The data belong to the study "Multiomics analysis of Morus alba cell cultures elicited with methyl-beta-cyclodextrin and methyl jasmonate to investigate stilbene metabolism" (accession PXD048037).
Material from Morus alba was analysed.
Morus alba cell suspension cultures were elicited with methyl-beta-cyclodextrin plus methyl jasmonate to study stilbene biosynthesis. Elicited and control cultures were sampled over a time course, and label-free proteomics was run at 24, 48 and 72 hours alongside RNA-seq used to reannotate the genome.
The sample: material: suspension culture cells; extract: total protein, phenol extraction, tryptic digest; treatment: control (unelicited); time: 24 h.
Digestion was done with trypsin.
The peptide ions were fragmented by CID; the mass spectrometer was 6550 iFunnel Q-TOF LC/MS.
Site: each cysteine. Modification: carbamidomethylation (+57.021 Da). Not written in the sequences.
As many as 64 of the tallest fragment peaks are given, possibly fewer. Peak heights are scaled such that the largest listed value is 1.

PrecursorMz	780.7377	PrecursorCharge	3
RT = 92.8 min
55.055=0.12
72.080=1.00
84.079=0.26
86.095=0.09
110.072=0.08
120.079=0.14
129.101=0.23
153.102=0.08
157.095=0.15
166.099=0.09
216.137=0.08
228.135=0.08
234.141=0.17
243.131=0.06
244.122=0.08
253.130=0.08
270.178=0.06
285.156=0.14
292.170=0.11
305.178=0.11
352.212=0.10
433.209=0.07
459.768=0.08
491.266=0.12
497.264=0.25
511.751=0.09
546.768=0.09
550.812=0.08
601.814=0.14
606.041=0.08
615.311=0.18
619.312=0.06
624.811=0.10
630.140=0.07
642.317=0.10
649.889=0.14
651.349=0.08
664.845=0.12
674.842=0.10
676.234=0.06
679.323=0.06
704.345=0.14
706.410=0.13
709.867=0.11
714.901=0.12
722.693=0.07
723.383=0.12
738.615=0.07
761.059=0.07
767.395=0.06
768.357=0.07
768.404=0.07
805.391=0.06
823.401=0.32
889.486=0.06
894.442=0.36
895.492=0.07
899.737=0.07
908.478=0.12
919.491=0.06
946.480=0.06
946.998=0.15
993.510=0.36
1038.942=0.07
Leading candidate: GVQYLN(deam)EIKDSVVAGFQWASK
Probability: 0.65
Lower-ranked matches: GVQYLNEIKDSVVAGFQWASK isolated at M+1, 0.25
The extra dalton could be deamidation or an isotope peak.
Peaks accounted for (best match): 234.141 is y(2) | 305.178 is y(3) | 491.266 is y(4) | 619.312 is y(5) | 823.401 is y(7) | 894.442 is y(8) | 993.510 is y(9) | 497.264 is y(9)++ | 768.404 is y(14)++ | 946.998 is y(17)++ | 157.095 is b(2) | 285.156 is b(3) | 624.811 is b(11)++ | 216.137 is y(2)-H2O | 805.391 is y(7)-H2O | 129.101 is a(2) | 228.135 is internal-VQ | 243.131 is internal-EI | 270.178 is internal-VVA | 72.080 is imm(V) | 86.095 is imm(L/I) | 120.079 is imm(F)